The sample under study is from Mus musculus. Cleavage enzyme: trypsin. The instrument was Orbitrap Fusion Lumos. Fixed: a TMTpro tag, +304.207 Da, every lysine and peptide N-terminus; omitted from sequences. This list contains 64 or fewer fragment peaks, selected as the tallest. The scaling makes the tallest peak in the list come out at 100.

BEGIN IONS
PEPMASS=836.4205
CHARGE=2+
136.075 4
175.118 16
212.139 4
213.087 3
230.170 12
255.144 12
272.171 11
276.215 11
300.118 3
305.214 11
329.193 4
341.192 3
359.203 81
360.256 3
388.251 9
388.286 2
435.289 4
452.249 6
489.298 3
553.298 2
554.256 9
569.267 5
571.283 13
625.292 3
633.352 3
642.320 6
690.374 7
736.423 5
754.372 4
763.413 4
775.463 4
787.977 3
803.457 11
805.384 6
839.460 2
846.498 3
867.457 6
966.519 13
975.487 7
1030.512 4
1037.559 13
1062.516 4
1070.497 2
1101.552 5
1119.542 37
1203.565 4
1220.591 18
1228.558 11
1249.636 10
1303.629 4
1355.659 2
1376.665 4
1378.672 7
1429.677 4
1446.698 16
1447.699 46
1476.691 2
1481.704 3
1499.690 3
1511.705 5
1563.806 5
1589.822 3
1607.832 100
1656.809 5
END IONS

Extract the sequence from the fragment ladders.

The precursor ion at m/z 836.4205 carries charge 2+, so its neutral mass is 1670.826 Da.

y series (read from the C-terminus; start 19.018, water plus a proton):
y1 175.118: +156.100 = R
y2 272.171: +97.053 = P
y3 359.203: +87.032 = S
y5 571.283: +212.080 = a gap that fits D + P (order open)
y6 642.320: +71.037 = A
y7 805.384: +163.064 = Y
y9 975.487: +170.103 = a gap that fits A + V, or G + L/I (order open)
y10 1062.516: +87.029 = S
y11 1119.542: +57.026 = G
y12 1220.591: +101.049 = T
Step from the final y ion to the whole peptide (MH+): 451.24 = M(+15.99) with the terminal +304.21

The b ladder begins at 1.007 (a proton) and is read from the N-terminus:
b1 452.249: +451.242 = M(+15.99) with the terminal +304.21
b2 553.298: +101.049 = T
b 754.372: +201.074 = a gap that fits N + S (order open)
b 867.457: +113.085 = L/I
b 1030.512: +163.055 = Y
b 1101.552: +71.040 = A

Joining the ladders at b 754.372 and y 975.487: 57.02 = G

These singly charged ions give only part of the sequence: M(ox)TGSGLYA{212.080}SPR. L stands for leucine or isoleucine, which have the same mass.

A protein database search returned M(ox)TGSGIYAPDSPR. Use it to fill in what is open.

Gap 212.080 -> PD (212.080)
The peptide's calculated mass is 1670.826 Da.

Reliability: 99%
Fragment matches:
- immonium Y, 136.075
- y1, 175.118
- int. PD, 213.087
- y2-NH3, 255.144
- y2, 272.171
- int. PDS, 300.118
- cleaved tag, 305.214
- y3-H2O, 341.192
- y3, 359.203
- b1, 452.249
- b2-CH4SO, 489.298
- b2, 553.298
- y5-NH3, 554.256
- y5, 571.283
- y6-NH3, 625.292
- b4-CH4SO, 633.352
- y6, 642.320
- b5-CH4SO, 690.374
- b5, 754.372
- b6-CH4SO, 803.457
- y7, 805.384
- a6, 839.460
- b6, 867.457
- b7-CH4SO, 966.519
- y9, 975.487
- b7, 1030.512
- b8-CH4SO, 1037.559
- y10, 1062.516
- b8, 1101.552
- y11, 1119.542
- y12-NH3, 1203.565
- y12, 1220.591
- b10-CH4SO, 1249.636